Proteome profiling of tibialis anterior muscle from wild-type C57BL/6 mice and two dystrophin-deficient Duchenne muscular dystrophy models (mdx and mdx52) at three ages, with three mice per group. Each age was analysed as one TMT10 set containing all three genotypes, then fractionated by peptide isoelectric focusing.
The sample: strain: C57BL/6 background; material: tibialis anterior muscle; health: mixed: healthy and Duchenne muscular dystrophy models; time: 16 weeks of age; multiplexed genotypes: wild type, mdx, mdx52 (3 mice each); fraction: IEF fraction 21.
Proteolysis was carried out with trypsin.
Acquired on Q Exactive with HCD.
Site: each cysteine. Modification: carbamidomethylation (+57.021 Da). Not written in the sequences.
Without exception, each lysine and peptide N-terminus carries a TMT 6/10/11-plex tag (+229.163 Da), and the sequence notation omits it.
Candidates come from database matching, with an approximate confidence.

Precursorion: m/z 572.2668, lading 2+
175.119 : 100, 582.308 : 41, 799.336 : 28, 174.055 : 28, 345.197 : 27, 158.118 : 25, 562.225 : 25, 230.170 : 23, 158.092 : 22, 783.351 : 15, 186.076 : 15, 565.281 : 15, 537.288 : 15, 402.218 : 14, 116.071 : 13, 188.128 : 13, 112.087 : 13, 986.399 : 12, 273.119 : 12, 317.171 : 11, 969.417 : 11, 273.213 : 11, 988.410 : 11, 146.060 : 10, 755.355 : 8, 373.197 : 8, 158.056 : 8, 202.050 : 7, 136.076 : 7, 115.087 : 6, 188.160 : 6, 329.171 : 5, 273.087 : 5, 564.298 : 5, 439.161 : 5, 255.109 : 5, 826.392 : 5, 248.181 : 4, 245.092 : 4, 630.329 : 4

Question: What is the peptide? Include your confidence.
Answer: DGYW[Dioxidation]ADR [0.90]

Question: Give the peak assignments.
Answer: 112.087 = imm(R-NH3), 136.076 = imm(Y), 158.092 = y1-NH3, 175.119 = y1, 230.170 = cleaved tag, 273.119 = y2-NH3, 345.197 = b1, 402.218 = b2, 439.161 = GYW[Dioxidation] internal, 537.288 = a3, 562.225 = y4-NH3, 565.281 = b3, 755.355 = a4, 783.351 = b4, 799.336 = y6, 969.417 = b6

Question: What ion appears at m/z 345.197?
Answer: m/z 345.197 is due to b1, that is, the first residue (D), charge 1+.

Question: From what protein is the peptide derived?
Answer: Macrophage mannose receptor 1 (Mrc1, Q61830), residues 470 to 476.

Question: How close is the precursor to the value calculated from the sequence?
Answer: theoretical_mz=572.2670; error=-0.4 ppm.

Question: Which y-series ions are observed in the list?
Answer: y1 and y6.